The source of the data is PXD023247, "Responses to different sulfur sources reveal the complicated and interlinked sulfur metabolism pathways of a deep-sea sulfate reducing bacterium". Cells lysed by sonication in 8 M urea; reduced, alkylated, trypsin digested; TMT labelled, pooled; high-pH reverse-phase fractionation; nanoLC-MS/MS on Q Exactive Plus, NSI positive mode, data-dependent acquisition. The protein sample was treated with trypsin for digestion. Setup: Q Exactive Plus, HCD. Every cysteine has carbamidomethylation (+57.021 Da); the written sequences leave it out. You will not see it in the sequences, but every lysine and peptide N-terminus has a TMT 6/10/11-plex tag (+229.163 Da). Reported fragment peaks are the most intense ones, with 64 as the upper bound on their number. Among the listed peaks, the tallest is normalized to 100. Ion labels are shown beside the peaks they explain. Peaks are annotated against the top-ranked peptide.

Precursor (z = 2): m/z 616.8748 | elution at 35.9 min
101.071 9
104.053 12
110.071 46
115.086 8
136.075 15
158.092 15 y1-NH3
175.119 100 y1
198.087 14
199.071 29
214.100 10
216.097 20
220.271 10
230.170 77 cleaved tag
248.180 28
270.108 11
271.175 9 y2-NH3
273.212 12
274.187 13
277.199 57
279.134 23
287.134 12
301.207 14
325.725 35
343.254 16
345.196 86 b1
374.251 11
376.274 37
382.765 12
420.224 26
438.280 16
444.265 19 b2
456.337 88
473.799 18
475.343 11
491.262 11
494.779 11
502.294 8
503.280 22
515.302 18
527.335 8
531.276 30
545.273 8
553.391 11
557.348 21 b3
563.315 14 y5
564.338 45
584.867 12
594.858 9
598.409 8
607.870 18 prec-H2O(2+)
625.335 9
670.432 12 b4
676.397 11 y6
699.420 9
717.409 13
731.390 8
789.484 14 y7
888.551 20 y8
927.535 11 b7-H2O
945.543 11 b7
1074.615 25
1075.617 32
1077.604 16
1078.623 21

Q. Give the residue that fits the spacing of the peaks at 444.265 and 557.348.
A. The distance between the peaks is 113.083, which fits the residue mass of leucine or isoleucine (L/I), 113.084.

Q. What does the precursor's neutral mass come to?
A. 1231.735 Da, i.e. (m/z − 1.00728) × 2.

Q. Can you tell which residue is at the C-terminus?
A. Arginine (R).

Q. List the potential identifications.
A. DVLLSTSIR
Reliability: almost certain, 99%

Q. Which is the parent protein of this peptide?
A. Glycosyltransferase (E8L03_01195, A0ABX6NAK4), residues 229 to 237; it is shared, with other genes numbering 1.

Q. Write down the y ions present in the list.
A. y1, y5, y6, y7 and y8.

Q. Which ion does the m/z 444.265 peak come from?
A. The ion observed at m/z 444.265 is b2. It represents the first 2 residues (DV), charge 1+.